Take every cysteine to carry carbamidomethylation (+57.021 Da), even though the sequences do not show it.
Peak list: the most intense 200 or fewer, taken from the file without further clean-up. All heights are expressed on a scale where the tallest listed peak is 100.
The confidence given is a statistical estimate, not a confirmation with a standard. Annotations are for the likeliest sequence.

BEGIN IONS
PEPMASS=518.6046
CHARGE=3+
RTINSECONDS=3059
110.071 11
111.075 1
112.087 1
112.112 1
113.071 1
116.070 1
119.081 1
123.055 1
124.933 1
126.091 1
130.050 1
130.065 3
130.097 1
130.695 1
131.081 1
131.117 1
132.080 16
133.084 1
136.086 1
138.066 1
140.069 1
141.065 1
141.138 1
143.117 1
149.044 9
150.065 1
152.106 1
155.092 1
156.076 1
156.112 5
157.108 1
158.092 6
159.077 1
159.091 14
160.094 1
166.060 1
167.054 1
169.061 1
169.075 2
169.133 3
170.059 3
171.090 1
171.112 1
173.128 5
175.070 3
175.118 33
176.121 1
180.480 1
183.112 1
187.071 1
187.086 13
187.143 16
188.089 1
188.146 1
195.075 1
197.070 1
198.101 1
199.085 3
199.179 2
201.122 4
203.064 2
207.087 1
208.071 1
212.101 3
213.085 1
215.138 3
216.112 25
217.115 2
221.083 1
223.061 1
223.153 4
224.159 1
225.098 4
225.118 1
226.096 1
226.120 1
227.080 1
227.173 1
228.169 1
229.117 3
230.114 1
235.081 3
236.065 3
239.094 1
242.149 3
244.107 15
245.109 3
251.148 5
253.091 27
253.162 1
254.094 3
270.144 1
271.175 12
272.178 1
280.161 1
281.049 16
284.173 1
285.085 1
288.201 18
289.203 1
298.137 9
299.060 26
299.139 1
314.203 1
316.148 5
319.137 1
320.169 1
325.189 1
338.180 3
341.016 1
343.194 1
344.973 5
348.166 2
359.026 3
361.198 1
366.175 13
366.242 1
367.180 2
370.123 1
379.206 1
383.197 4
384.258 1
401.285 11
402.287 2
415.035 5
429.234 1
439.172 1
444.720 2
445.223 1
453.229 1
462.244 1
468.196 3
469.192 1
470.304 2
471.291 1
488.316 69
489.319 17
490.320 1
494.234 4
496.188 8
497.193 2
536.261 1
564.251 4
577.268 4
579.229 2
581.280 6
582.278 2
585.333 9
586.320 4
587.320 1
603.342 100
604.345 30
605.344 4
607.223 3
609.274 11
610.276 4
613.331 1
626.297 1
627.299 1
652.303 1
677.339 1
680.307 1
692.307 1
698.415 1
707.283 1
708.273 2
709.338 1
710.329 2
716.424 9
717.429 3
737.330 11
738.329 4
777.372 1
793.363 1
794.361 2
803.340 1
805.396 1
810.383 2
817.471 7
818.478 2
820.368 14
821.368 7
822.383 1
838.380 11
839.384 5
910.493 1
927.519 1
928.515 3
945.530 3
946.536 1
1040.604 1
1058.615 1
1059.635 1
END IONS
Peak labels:
y1 +R	175.118
y2 +L	288.201
y3 +L	401.285
y4 +S	488.316
y5 +D	603.342
y6 +I	716.424
y7 +T	817.471
y8 +Q	945.530
y9 +I	1058.615
b2 +GW	244.107
b4 +DH	496.188
b5 +I	609.274
b6 +Q	737.330
b7 +T	838.380
b10++ +IDS	577.268
y1-H2O	157.108
y1-NH3	158.092
y2-NH3	271.175
y3-NH3	384.258
y4-H2O	470.304
y4-NH3	471.291
y5-H2O	585.333
y5-NH3	586.320
y6-H2O	698.415
y8-H2O	927.519
y9-H2O	1040.604
b2-H2O	226.096
b7-H2O	820.368
a2	216.112
a4	468.196
a5	581.280
a6	709.338
a7	810.383
int. SL-CO	173.128
int. DS-CO	175.070
int. SL-H2O	183.112
int. TI-CO	187.143
int. LL-CO	199.179
int. SL	201.122
int. DS	203.064
int. QT-H2O	212.101
int. TI	215.138
int. HI-CO	223.153
int. DH-CO	225.098
int. LL	227.173
int. ID	229.117
int. QT	230.114
int. IQ	242.149
int. HI	251.148
int. DH	253.091
int. IDS-H2O	298.137
int. SLL	314.203
int. IDS	316.148
int. IQT	343.194
int. DHI	366.175
int. HIQ	379.206
int. IDSL	429.234
int. WDH	439.172
int. DHIQ	494.234
H immonium	110.071
R-NH3 immonium	112.087
W immonium	159.091
H immonium isotope	111.075
W immonium isotope	160.094
y1 isotope	176.121
int. TI-CO isotope	188.146
a2 isotope	217.115
int. HI-CO isotope	224.159
b2 isotope	245.109
int. DH isotope	254.094
y2-NH3 isotope	272.178
y2 isotope	289.203
int. IDS-H2O isotope	299.139
int. DHI isotope	367.180
y3 isotope	402.287
y4 isotope	489.319
y4 2nd isotope	490.320
b4 isotope	497.193
a5 isotope	582.278
y5-NH3 isotope	587.320
y5 isotope	604.345
y5 2nd isotope	605.344
b5 isotope	610.276
y6 isotope	717.429
b6 isotope	738.329
y7 isotope	818.478
b7-H2O isotope	821.368
b7 isotope	839.384
y8 isotope	946.536
Candidate sequences:
  GWDHIQTIDSLLR 99%
Modifications: none; Share of listed intensity explained: 76%; Bonds covered: 10 of 12; Protein match: Nuclear protein AMMECR1 (AMMECR1, Q9Y4X0)

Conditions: The specimen is from Homo sapiens. Peptide fragmentation: HCD.